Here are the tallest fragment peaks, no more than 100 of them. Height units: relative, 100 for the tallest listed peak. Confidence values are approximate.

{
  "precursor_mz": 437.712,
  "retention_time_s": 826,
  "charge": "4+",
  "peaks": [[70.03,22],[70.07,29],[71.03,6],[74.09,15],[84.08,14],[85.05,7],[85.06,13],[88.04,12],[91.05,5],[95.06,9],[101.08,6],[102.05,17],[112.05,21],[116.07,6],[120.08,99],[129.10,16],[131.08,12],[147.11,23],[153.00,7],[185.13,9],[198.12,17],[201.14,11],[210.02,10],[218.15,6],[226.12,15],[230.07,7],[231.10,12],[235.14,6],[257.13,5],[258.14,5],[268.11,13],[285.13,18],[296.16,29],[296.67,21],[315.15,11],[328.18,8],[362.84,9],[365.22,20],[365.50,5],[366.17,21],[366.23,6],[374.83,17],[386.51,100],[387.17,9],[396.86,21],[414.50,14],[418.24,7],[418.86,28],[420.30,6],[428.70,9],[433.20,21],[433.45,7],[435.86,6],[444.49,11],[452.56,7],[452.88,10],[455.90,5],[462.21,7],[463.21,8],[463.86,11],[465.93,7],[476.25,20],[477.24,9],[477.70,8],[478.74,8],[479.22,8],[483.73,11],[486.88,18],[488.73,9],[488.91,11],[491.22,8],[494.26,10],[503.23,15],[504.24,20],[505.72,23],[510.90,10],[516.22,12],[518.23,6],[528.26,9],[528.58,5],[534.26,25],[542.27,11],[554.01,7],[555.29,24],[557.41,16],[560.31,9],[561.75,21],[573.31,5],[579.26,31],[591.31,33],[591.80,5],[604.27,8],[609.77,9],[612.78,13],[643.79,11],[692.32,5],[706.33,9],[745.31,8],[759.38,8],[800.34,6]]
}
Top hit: FHKEEEKNDPEFAK
Confidence: confident
Other candidates: -
Chemical formula: C78H114N20O26
Theoretical neutral mass: 1746.8213 Da
Protein: Phosphoglycerate kinase (L484_003013, W9QWX1)
Precursor neutral mass: 1746.819 Da
Matched peaks: b9 3+ 386.51, immonium F 120.08, y5 591.31, b9 2+ 579.26, y5 2+ 296.16, immonium P 70.07, b10 3+ 418.86, y13 3+ 534.26, y1 147.11, precursor-H2O 4+ 433.20, y4-H2O 476.25, y3 365.22, b2 285.13, immonium E 102.05, y1-H2O 129.10, immonium K-NH3 84.08, immonium D 88.04, b4 542.27, y4 494.26, b12 3+ 510.90, y4-NH3 477.24, y6 706.33, precursor-NH3 4+ 433.45, y2 218.15, b11 2+ 692.32, y5-H2O 573.31

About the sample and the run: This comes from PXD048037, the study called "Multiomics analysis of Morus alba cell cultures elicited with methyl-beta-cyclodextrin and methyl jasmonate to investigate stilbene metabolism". Sampled organism(s): Morus alba. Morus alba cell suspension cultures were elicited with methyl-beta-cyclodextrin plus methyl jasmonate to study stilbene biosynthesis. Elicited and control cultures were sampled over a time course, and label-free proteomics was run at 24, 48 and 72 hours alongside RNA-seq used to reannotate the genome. The sample: material: suspension culture cells; extract: total protein, phenol extraction, tryptic digest; treatment: control (unelicited); time: 72 h. Protein cleavage by trypsin. Precursors were fragmented using CID; instrument: 6550 iFunnel Q-TOF LC/MS.